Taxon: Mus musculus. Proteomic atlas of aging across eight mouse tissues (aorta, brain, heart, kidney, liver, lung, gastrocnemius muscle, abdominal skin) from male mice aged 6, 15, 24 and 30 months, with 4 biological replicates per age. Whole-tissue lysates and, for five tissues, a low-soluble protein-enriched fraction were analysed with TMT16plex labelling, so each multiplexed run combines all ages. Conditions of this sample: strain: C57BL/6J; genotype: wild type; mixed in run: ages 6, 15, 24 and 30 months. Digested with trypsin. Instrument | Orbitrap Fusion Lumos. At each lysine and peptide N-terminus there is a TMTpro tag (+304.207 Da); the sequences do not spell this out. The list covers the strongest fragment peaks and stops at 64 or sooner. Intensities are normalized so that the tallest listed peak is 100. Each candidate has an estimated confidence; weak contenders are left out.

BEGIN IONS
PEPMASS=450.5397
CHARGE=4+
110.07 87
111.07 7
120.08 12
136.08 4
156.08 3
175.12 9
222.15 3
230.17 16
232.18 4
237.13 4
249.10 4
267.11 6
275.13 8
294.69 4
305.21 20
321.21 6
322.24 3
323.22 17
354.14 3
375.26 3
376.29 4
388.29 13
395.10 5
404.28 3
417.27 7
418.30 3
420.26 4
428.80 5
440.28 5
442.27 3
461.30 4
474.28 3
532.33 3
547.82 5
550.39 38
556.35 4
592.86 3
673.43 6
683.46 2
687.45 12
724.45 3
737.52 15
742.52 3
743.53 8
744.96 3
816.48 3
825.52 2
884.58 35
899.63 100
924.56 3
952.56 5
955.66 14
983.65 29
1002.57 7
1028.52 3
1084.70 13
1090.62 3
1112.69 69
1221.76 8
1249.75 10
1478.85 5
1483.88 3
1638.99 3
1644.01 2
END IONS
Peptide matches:
* KFVEHVK	0.99
Mods: only the fixed ones
Intensity explained: 55%
Cleavages seen: 5 of 6
Species: Mus musculus
Peak identities: 110.07 = immonium H, 1112.69 = b4, 550.39 = y2, 884.58 = b2, 983.65 = b3, 305.21 = cleaved tag, 737.52 = b1, 955.66 = a3, 1084.70 = a4, 120.08 = immonium F, 687.45 = y3, 1249.75 = b5, 1221.76 = a5, 111.07 = immonium H isotope, 267.11 = internal-EH, 249.10 = internal-EH-H2O, 237.13 = internal-HV, 816.48 = y4